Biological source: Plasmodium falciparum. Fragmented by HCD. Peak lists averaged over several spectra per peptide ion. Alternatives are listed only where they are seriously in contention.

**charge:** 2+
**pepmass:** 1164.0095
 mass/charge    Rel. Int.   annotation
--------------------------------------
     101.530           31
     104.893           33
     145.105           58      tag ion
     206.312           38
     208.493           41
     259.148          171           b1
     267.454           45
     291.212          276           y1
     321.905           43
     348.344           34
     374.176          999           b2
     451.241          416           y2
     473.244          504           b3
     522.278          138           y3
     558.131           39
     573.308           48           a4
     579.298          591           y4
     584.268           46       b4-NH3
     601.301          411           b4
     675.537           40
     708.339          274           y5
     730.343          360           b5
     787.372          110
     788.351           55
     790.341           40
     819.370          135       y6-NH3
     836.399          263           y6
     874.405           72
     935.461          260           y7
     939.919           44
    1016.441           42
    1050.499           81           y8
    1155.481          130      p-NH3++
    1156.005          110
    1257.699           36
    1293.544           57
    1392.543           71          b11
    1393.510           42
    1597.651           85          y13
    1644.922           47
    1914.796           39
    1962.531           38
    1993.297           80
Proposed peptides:
  (itraq4)-NDVQEGSC(cam)ENDVQEGAC(cam)K(itraq4)	confident
Mods: an iTRAQ 4-plex tag on the N-terminus, carbamidomethylation on C8, carbamidomethylation on C17 and an iTRAQ 4-plex tag on K18